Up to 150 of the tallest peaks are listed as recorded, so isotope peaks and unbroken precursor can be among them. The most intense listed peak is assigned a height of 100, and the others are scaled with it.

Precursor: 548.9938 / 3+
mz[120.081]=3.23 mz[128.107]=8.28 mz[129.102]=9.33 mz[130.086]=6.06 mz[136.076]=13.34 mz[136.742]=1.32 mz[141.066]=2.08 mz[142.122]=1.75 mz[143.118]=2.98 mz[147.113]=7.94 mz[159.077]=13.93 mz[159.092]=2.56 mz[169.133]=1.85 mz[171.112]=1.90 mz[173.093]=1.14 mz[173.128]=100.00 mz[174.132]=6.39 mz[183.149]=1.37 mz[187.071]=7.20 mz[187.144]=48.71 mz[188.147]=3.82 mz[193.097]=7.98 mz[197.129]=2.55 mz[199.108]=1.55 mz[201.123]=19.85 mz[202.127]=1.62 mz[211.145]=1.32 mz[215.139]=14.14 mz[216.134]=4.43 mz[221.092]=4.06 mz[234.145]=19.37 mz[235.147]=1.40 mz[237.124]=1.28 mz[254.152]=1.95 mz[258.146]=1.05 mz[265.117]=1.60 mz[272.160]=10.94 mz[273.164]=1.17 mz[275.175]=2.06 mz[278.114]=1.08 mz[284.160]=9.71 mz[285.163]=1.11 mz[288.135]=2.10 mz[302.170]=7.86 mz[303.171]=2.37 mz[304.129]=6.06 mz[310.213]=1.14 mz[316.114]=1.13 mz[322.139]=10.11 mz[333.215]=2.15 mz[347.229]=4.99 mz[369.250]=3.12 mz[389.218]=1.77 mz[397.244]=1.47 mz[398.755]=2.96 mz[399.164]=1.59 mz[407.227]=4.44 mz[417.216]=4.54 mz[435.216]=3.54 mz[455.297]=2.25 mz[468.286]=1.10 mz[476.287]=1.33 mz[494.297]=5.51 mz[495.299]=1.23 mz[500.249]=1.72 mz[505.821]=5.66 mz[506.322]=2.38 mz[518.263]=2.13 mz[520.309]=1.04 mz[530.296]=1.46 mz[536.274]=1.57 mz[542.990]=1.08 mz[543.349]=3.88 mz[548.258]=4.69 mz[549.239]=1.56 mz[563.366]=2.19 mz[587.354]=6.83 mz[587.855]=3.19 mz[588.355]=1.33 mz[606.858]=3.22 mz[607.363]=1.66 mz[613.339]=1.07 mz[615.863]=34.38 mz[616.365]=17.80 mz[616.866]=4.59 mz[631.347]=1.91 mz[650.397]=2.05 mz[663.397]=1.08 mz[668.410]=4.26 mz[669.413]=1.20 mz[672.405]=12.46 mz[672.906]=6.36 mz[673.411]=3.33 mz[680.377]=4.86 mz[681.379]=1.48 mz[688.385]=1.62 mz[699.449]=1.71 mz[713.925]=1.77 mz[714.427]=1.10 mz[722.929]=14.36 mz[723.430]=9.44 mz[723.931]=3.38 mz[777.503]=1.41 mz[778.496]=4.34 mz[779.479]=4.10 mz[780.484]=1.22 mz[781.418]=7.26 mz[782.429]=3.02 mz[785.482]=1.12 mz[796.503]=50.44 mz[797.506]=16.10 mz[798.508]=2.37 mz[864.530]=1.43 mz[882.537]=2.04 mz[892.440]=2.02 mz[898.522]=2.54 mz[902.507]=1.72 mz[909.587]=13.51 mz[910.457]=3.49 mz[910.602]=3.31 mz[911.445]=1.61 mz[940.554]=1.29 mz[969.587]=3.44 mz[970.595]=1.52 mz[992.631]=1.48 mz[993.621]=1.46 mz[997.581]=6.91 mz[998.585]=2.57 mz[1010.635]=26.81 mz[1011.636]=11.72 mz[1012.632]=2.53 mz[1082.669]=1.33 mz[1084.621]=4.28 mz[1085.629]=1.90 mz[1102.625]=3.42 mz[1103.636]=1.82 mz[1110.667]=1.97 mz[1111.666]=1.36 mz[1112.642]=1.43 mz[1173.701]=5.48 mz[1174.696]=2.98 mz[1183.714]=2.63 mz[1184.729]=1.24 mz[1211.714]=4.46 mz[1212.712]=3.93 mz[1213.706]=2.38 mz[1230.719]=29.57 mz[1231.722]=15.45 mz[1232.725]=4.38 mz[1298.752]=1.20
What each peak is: 129.102: y1-H2O; 130.086: y1-NH3; 136.076: Y immonium; 143.118: internal-LG-CO; 147.113: y1; 171.112: internal-LG; 173.128: a2; 174.132: a2 iso1; 183.149: internal-LP-CO; 193.097: internal-GY-CO; 201.123: b2; 202.127: b2 iso1; 211.145: internal-LP; 215.139: y4-NH3 2+; 216.134: y2-H2O; 221.092: internal-GY; 234.145: y2; 235.147: y2 iso1; 237.124: internal-YT-CO; 265.117: internal-YT; 272.160: internal-TLG; 273.164: internal-TLG iso1; 284.160: b3-H2O; 285.163: b3-H2O iso1; 302.170: b3; 303.171: b3 iso1; 304.129: internal-GYT-H2O; 310.213: internal-PLV; 322.139: internal-GYT; 333.215: y3; 397.244: b4-H2O; 398.755: y7 2+; 455.297: y8 2+; 505.821: y9 2+; 506.322: y9 2+ iso1; 542.990: prec-H2O 3+; 543.349: y5; 563.366: internal-PRPLV; 587.354: y10 2+; 587.855: y10 2+ iso1; 588.355: y10 2+ iso2; 606.858: y11-H2O 2+; 607.363: y11-H2O 2+ iso1; 615.863: y11 2+; 616.365: y11 2+ iso1; 616.866: y11 2+ iso2; 650.397: internal-PRPLVS; 663.397: y12-H2O 2+; 672.405: y12 2+; 672.906: y12 2+ iso1; 673.411: y12 2+ iso2; 699.449: y6; 713.925: y13-H2O 2+; 714.427: y13-H2O 2+ iso1; 722.929: y13 2+; 723.430: y13 2+ iso1; 723.931: y13 2+ iso2; 778.496: y7-H2O; 796.503: y7; 797.506: y7 iso1; 798.508: y7 iso2; 909.587: y8; 992.631: y9-H2O; 1010.635: y9; 1011.636: y9 iso1; 1012.632: y9 iso2; 1084.621: b10-H2O; 1085.629: b10-H2O iso1; 1102.625: b10; 1103.636: b10 iso1; 1173.701: y10; 1174.696: y10 iso1; 1230.719: y11; 1231.722: y11 iso1; 1232.725: y11 iso2
Call: SITLGYTLPRPLVSK - very strong, 99%
Chemical formula: C76H129N19O21 | Explained intensity: 72% | Backbone bonds with an ion: 12 of 14 | Source protein: TonB-dependent receptor, plug (PBR_0363, D8DY14) | Protein positions: 1011-1025 | Order taken from the database: S1-I2, P11-L12

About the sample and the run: The biological material was derived from Segatella baroniae B14. Sample details: strain: B14; material: cells; medium: M2-B. The sample was digested using trypsin. Fragmentation by HCD; spectra measured on Q Exactive HF.